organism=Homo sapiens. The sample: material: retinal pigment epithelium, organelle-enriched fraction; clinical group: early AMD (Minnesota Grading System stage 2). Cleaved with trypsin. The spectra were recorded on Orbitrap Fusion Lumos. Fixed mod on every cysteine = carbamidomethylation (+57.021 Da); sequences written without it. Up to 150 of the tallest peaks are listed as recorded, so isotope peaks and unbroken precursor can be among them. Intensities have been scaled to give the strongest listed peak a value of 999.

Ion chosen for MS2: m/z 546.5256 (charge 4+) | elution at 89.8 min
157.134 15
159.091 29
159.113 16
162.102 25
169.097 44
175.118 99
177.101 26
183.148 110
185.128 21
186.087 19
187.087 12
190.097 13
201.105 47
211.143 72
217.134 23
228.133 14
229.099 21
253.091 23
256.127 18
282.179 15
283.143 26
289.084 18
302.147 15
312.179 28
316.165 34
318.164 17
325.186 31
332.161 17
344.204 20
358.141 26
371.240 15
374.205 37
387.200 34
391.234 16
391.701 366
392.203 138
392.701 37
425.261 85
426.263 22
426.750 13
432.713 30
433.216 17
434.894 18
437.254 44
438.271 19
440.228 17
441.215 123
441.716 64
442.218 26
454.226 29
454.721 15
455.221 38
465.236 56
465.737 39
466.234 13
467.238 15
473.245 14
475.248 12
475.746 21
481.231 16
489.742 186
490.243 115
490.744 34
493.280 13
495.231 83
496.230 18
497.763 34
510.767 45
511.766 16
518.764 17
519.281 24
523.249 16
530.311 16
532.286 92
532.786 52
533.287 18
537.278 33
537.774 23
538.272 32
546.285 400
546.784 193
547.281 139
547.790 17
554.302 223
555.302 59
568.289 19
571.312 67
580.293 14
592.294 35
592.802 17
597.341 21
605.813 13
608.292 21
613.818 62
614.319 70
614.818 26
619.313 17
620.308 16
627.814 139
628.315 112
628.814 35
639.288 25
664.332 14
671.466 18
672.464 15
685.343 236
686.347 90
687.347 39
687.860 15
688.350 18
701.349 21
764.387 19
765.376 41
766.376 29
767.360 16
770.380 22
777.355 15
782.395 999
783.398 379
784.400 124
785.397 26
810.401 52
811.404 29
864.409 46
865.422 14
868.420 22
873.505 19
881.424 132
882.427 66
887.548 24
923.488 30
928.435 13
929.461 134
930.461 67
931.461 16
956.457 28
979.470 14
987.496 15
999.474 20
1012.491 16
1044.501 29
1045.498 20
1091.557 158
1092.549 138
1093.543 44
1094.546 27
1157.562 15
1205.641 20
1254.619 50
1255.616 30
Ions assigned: 175.118 = y1, 312.179 = y2, 425.261 = y3, 554.302 = y4, 685.343 = y5, 782.395 = y6, 391.701 = y6^2, 929.461 = y7, 465.236 = y7^2, 434.894 = y10^3, 495.231 = b4, 332.161 = b6^2, 881.424 = b8, 441.215 = b8^2, 489.742 = b9^2, 1091.557 = b10, 1254.619 = b11, 627.814 = b11^2, 701.349 = b12^2, 537.278 = y4-NH3, 764.387 = y6-H2O, 765.376 = y6-NH3, 481.231 = b9-NH3^2, 467.238 = a4, 169.097 = internal-PA, 183.148 = internal-PL-CO, 201.105 = internal-PM-CO, 211.143 = internal-PL, 229.099 = internal-PM, 253.091 = internal-DH, 282.179 = internal-APL, 316.165 = internal-PAF, 358.141 = internal-PME, 374.205 = internal-PLY, 387.200 = internal-PAFA, 597.341 = internal-PAFAPL, 392.203 = y6^2+i, 392.701 = y6^2+2i, 426.263 = y3+i, 441.716 = b8^2+i, 442.218 = b8^2+2i, 465.737 = y7^2+i, 490.243 = b9^2+i, 490.744 = b9^2+2i, 496.230 = b4+i, 555.302 = y4+i, 628.315 = b11^2+i, 628.814 = b11^2+2i, 686.347 = y5+i, 687.347 = y5+2i, 688.350 = y5+3i, 766.376 = y6-NH3+i, 783.398 = y6+i, 784.400 = y6+2i, 785.397 = y6+3i, 882.427 = b8+i, 930.461 = y7+i, 931.461 = y7+2i, 1255.616 = b11+i
Top candidate: NKDHPAFAPLYFPMELHR
Chance of being right: 99%
Lower-ranked matches: none
Modifications: none
Calculated monoisotopic mass: 2182.0782 Da
Intensity explained: 64%
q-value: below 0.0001
Protein: Heme oxygenase 2 (HMOX2, P30519)
Protein positions: 88-105
Species: Homo sapiens
Neutral mass: 2182.073 Da
Stretches of unproven order: N1-H4, P5-A6, F7-A8